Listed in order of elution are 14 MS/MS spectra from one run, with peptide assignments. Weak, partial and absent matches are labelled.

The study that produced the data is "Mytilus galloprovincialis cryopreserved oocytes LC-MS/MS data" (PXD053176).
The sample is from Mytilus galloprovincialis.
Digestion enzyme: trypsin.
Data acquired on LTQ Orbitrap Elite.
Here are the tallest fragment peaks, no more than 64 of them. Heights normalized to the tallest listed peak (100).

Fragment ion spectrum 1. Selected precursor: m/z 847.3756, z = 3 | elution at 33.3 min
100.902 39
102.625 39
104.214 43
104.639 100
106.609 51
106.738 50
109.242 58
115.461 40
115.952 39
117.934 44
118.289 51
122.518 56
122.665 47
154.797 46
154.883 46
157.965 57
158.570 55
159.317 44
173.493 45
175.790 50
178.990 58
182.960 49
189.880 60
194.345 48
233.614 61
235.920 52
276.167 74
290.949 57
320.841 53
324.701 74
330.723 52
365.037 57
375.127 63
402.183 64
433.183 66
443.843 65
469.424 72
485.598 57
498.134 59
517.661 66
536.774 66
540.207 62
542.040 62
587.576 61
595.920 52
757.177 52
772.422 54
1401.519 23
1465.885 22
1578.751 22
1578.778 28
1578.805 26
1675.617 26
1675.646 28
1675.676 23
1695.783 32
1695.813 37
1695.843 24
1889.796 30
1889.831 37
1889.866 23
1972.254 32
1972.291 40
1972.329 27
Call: [Acetyl]-MTTGSMGNGSTPASNAGSASGAGGGTRR (tentative)
Neutral mass: 2539.105 Da
Identified fragments:
1889.87,y22
433.18,b4

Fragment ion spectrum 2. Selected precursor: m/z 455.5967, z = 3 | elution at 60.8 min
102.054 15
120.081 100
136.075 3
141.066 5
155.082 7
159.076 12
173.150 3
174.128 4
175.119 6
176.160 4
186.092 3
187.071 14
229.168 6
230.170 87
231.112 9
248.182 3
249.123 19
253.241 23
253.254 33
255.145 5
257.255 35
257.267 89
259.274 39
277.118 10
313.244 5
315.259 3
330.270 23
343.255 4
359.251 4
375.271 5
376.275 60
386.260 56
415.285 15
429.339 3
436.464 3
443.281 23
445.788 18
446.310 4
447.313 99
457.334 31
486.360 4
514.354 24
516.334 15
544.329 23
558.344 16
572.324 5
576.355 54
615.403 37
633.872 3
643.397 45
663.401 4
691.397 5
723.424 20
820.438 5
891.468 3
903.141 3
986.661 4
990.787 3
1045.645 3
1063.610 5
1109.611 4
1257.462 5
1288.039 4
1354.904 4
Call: unidentified
Neutral mass: 1363.768 Da

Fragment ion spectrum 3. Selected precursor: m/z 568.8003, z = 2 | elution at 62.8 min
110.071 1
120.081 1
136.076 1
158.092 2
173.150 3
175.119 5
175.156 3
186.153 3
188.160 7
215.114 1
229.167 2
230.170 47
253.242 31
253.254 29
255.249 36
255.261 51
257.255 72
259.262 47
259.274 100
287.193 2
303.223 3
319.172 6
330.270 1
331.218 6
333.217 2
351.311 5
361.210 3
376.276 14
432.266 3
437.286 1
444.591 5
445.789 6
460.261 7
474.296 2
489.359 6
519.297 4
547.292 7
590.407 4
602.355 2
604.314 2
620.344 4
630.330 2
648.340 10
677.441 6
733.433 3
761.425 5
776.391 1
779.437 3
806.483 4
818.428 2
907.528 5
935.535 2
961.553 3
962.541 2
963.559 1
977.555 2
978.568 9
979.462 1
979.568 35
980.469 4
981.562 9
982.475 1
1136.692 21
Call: [TMT6plex]-MLQTDSGR (tentative)
Neutral mass: 1135.586 Da
Identified fragments:
175.12,y1
319.17,y3
776.39,y7
361.21,b1
474.30,b2
602.36,b3
818.43,b5
158.09,y1-NH3
215.11,y2-NH3
333.22,a1
230.17,tag ion

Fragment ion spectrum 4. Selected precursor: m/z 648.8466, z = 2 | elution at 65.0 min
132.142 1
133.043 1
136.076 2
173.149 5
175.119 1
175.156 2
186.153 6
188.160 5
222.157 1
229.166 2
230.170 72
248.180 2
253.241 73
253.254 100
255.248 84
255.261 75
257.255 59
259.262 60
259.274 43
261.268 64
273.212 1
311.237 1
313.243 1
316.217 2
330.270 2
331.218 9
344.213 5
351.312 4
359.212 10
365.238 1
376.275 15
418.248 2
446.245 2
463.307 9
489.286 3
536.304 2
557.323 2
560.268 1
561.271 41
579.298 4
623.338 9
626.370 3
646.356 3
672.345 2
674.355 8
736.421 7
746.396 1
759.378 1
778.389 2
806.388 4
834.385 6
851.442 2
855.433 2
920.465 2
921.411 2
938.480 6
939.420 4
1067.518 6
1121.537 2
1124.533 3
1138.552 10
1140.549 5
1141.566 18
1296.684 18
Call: [TMT6plex]-ESDIC[Carbamidomethyl]SK[TMT6plex] (good)
Precursor error: -0.8 ppm
Bond coverage: 6 of 6
Organism: Mytilus galloprovincialis
Neutral mass: 1295.679 Da
Stretches of unproven order: none
Identified fragments:
376.28,y1
463.31,y2
623.34,y3
736.42,y4
851.44,y5
938.48,y6
359.21,b1
446.25,b2
561.27,b3
674.36,b4
834.39,b5
921.41,b6
920.47,y6-H2O
331.22,a1
418.25,a2
646.36,a4
806.39,a5
1296.68,prec
133.04,C(cam) immonium
230.17,tag ion

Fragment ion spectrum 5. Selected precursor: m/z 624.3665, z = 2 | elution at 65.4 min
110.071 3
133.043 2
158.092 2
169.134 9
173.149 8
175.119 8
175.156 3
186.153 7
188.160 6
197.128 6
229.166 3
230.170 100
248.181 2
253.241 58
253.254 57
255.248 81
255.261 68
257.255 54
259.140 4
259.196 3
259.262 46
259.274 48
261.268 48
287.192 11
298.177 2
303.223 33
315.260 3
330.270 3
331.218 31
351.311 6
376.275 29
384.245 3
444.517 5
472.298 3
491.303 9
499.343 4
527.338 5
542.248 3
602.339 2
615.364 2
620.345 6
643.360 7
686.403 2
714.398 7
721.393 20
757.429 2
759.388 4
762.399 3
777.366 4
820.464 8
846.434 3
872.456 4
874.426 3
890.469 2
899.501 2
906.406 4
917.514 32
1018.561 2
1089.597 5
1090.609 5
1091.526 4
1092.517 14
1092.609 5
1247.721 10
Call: [TMT6plex]-TPVTEDK[TMT6plex] (good)
Precursor error: +0.8 ppm
Bond coverage: 6 of 6
Organism: Mytilus galloprovincialis
Neutral mass: 1246.718 Da
Stretches of unproven order: none
Identified fragments:
376.28,y1
491.30,y2
620.35,y3
721.39,y4
820.46,y5
917.51,y6
331.22,b1
527.34,b3
757.43,b5
872.46,b6
602.34,y3-H2O
899.50,y6-H2O
303.22,a1
499.34,a3
615.36,prec-H2O^2
1247.72,prec
298.18,PVT internal
542.25,PVTED internal
230.17,tag ion

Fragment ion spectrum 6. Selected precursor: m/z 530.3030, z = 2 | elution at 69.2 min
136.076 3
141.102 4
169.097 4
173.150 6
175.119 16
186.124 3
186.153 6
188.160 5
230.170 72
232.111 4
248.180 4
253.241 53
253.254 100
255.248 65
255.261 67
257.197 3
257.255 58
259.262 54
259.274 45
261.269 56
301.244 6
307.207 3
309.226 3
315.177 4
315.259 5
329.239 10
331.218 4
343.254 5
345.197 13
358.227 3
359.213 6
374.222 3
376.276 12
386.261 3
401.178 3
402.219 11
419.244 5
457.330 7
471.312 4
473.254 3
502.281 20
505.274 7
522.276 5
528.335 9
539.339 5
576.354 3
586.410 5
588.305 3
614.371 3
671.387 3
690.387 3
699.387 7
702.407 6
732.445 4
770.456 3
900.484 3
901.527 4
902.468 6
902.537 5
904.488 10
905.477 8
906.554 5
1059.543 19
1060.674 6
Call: not identified
Neutral mass: 1058.591 Da

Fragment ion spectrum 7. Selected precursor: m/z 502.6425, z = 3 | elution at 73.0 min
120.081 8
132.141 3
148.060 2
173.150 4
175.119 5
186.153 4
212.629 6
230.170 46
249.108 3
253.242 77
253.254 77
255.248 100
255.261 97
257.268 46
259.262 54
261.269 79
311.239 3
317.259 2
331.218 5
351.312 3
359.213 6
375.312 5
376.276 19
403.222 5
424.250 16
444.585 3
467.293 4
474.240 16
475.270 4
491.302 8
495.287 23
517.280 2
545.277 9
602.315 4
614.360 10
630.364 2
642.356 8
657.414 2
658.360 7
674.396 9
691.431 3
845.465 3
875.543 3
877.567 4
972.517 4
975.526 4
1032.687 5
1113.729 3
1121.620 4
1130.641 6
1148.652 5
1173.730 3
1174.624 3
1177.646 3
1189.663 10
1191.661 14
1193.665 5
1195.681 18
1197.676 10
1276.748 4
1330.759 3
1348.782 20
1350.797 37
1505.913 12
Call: [TMT6plex]-EDALK[TMT6plex]DK[TMT6plex] (good)
Precursor error: -0.8 ppm
Bond coverage: 6 of 6
Neutral mass: 1504.906 Da
Stretches of unproven order: none
Identified fragments:
376.28,y1
491.30,y2
1032.69,y5
359.21,b1
474.24,b2
545.28,b3
658.36,b4
1130.64,b6
331.22,a1
517.28,a3
630.36,a4
1505.91,prec
230.17,tag ion

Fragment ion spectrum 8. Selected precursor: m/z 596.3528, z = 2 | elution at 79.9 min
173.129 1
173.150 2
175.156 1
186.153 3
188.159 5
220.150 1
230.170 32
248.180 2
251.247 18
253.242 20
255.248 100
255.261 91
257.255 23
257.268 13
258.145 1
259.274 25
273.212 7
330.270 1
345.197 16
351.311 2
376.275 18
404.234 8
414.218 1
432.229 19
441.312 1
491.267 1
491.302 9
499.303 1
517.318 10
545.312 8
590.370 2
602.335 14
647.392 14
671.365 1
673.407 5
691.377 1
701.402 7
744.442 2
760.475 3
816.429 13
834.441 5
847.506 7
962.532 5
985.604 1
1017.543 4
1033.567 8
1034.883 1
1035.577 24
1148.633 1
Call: [TMT6plex]-DSIGVDK[TMT6plex] (good)
Precursor error: -0.2 ppm
Bond coverage: 6 of 6
Organism: Mytilus galloprovincialis
Neutral mass: 1190.691 Da
Stretches of unproven order: none
Identified fragments:
376.28,y1
491.30,y2
590.37,y3
647.39,y4
760.48,y5
847.51,y6
345.20,b1
432.23,b2
545.31,b3
602.34,b4
701.40,b5
816.43,b6
414.22,b2-H2O
404.23,a2
517.32,a3
673.41,a5
258.15,SIG internal
230.17,tag ion

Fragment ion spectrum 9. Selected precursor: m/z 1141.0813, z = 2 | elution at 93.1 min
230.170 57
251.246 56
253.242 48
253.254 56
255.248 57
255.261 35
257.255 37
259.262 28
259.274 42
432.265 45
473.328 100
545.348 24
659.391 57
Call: [TMT6plex]-TTINVGSSDSDSNSDVPK[TMT6plex] (tentative)
Neutral mass: 2280.148 Da
Identified fragments:
473.33,y2
432.27,b2
545.35,b3
659.39,b4
230.17,tag ion

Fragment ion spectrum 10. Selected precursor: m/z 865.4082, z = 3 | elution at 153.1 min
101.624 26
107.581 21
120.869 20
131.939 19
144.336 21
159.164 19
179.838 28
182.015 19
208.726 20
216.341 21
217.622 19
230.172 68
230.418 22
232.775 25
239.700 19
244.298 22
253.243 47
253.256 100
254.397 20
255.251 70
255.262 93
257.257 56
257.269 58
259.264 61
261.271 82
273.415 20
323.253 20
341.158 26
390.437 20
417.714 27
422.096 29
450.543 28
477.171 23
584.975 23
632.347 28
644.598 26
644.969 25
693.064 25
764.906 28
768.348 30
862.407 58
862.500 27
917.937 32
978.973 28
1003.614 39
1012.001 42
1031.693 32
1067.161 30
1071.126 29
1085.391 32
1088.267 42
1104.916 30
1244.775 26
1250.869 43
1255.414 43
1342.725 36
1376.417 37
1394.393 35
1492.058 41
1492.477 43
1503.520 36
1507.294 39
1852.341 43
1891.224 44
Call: none found
Neutral mass: 2593.203 Da

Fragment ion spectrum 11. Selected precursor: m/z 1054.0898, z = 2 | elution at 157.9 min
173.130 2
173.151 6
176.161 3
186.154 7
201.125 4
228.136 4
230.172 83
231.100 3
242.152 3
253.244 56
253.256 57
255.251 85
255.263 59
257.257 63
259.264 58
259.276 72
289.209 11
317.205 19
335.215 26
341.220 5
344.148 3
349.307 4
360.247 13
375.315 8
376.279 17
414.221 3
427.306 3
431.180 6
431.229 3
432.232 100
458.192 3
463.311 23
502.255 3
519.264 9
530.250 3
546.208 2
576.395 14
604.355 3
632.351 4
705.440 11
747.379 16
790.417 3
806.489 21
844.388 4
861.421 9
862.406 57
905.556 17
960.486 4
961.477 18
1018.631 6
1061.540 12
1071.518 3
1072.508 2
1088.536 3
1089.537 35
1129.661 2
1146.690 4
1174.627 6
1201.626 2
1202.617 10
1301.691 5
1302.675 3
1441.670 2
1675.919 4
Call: no peptide assigned
Neutral mass: 2106.165 Da

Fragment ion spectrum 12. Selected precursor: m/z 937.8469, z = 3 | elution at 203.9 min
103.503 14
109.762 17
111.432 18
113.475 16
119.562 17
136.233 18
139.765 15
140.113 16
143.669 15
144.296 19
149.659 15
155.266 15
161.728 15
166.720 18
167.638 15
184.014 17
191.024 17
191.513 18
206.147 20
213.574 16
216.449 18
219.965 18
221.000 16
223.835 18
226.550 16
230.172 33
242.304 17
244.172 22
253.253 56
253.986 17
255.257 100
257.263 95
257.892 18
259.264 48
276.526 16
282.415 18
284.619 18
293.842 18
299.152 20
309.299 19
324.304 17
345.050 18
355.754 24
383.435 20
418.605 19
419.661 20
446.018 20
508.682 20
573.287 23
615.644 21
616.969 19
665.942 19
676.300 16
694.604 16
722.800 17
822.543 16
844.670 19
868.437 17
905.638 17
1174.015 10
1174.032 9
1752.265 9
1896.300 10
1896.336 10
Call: no peptide assigned
Neutral mass: 2810.519 Da

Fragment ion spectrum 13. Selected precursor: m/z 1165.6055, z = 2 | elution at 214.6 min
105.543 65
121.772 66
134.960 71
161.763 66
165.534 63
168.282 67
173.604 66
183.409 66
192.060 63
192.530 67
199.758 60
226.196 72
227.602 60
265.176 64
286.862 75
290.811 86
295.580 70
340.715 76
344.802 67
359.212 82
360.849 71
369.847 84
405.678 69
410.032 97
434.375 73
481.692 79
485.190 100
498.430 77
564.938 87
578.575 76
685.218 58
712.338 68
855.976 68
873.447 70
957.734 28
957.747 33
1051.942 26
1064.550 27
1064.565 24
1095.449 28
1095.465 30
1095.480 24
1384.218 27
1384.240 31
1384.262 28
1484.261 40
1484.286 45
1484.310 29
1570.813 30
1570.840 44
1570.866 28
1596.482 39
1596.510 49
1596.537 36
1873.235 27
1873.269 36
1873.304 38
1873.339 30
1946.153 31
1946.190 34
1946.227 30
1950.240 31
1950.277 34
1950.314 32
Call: [TMT6plex]-ENATDINEAISEVEGILQR (tentative)
Neutral mass: 2329.196 Da
Identified fragments:
1570.84,y14
359.21,b1
873.45,b6

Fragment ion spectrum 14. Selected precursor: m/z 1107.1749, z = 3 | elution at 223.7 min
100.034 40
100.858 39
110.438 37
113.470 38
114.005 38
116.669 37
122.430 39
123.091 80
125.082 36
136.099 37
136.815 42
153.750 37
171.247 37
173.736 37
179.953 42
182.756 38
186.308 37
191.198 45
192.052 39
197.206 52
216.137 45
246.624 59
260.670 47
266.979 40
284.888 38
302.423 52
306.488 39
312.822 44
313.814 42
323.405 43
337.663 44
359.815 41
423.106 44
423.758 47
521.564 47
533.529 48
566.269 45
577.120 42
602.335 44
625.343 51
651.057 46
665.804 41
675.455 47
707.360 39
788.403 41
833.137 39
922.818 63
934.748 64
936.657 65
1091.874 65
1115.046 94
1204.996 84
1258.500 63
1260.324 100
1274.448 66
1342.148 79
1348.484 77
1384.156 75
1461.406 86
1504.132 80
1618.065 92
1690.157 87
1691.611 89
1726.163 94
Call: unassigned
Neutral mass: 3318.503 Da